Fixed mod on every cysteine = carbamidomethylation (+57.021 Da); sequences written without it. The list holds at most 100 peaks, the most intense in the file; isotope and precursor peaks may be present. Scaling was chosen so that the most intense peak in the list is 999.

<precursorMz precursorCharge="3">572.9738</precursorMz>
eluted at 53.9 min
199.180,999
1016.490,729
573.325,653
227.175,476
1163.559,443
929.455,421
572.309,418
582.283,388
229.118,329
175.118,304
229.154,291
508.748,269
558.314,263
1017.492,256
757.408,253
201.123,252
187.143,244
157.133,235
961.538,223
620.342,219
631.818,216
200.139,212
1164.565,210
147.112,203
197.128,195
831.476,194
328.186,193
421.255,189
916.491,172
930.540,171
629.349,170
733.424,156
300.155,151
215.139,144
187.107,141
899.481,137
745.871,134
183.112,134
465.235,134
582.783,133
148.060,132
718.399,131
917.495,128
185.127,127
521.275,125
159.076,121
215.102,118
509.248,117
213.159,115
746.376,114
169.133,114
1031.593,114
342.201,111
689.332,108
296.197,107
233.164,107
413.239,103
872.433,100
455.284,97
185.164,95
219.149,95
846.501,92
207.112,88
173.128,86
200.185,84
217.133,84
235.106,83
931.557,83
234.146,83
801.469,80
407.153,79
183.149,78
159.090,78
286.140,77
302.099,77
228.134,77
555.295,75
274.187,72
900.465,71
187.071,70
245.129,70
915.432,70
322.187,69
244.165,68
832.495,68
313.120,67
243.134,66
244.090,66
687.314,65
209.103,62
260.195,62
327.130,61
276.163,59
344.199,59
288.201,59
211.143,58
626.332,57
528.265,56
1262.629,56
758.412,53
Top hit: LILDVFSGN(deam)QAHFVR
Confidence: confident, 98%
Theoretical neutral mass: 1715.8995 Da
Precursor mass error: +0.0 ppm
Intensity explained: 44%
Cleavages seen: 13 of 14
Measured neutral mass: 1715.900 Da
Stretches of unproven order: none
Peak labels: y1+ at 175.12; y2+ at 274.19; y3+ at 421.26; y4+ at 558.31; y5+ at 629.35; y6+ at 757.41; y7+ at 872.43; y8+ at 929.46; y8++ at 465.24; y9+ at 1016.49; y9++ at 508.75; y10+ at 1163.56; y10++ at 582.28; y11+ at 1262.63; y11++ at 631.82; y12++ at 689.33; y13++ at 745.87; b2+ at 227.18; b4+ at 455.28; a2+ at 199.18; int LDV at 328.19; int ILD at 342.20; int FSGN(deam) at 407.15; a2+ isotope at 200.19; y9++ isotope at 509.25; y10++ isotope at 582.78; y13++ isotope at 746.38; y6+ isotope at 758.41; y9+ isotope at 1017.49; y10+ isotope at 1164.57

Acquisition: For digestion, trypsin was used. Spectra were acquired on Orbitrap Fusion Lumos.